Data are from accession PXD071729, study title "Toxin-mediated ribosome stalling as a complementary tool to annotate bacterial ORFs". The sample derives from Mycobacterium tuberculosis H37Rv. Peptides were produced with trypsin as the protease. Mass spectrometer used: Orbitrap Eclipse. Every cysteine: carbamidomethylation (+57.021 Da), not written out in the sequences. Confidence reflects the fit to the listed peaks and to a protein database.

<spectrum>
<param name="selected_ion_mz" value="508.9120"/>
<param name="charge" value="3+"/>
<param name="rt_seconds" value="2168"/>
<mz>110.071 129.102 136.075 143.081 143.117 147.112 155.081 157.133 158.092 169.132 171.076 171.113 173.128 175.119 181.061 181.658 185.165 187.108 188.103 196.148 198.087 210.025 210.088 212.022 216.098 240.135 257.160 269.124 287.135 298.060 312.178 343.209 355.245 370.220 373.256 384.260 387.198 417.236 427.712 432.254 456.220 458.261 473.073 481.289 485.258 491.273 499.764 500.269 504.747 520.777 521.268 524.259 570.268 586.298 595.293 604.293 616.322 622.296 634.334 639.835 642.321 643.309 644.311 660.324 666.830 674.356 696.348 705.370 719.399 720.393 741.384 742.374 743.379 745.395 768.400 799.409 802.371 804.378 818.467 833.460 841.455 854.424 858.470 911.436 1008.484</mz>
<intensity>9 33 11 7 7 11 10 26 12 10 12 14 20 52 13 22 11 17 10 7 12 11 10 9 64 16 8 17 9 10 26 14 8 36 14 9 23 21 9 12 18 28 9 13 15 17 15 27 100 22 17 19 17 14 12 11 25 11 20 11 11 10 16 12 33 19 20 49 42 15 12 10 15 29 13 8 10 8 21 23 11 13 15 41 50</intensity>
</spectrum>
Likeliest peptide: NTAVMPGGTTAHPDR (prob. 0.99)
Modified residues: none
Cleavages seen: 11 of 14
From protein: Probable biotin sulfoxide reductase BisC (BDS reductase) (BSO reductase) (bisC, O06817)
Species: Mycobacterium tuberculosis
Order not shown by the fragments: N1-T2, G8-T9, P13-D14
Interpreted peaks:
| m/z | ion |
|---|---|
| 110.071 | immonium H |
| 158.092 | y1-17 |
| 175.119 | y1 |
| 188.103 | a2 |
| 198.087 | b2-18 |
| 216.098 | b2 |
| 269.124 | b3-18 |
| 287.135 | b3 |
| 387.198 | y3 |
| 427.712 | y8^2+ |
| 456.220 | y9^2+ |
| 504.747 | y10^2+ |
| 524.259 | y4 |
| 570.268 | y11^2+ |
| 595.293 | y5 |
| 696.348 | y6 |
| 854.424 | y8 |
| 911.436 | y9 |
| 1008.484 | y10 |